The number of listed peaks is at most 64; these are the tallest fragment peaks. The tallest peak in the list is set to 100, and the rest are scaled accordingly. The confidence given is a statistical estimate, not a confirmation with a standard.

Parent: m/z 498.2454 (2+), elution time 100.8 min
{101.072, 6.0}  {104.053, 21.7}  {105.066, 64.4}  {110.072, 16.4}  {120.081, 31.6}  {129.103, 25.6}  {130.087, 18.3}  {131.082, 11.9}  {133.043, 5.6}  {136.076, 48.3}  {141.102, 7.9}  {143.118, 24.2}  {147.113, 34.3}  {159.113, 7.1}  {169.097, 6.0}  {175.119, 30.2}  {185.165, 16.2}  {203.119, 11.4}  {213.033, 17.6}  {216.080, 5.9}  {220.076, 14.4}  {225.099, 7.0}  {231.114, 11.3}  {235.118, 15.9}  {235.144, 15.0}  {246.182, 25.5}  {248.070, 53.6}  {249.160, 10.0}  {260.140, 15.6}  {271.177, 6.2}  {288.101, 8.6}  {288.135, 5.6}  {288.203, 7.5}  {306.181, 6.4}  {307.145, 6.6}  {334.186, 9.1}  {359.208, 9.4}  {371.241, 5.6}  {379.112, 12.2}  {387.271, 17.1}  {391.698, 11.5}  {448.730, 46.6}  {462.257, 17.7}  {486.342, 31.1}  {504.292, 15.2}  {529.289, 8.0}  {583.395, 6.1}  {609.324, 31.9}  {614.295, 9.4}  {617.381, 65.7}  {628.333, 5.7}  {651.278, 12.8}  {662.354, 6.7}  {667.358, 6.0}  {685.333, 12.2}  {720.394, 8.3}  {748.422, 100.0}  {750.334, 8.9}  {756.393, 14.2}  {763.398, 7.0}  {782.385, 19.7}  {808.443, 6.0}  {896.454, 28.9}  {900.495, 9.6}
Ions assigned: y1+ (175.119) | y2+ (288.203) | y3+ (387.271) | y4+ (486.342) | y5+ (617.381) | y6+ (748.422) | b2+ (248.070) | b3+ (379.112) | y2-NH3+ (271.177) | a2+ (220.076) | imm M (104.053) | imm C(cam) (133.043)
Suggested sequence: SC[Carbamidomethyl]MMVVLR (99%)
Explained intensity: 31% | Source protein: Nuclear RNA export factor 1 (NXF1, A0A8V0X1Y3) | Taxon: Gallus gallus | Neutral mass: 994.476 Da | Residues the ladder does not order: S1-C2

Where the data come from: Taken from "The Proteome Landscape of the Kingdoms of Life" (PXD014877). Sample conditions: organism: Gallus gallus; fraction: high-pH fraction 7. Proteolysis: trypsin. Instrument: Q Exactive; fragmentation: HCD.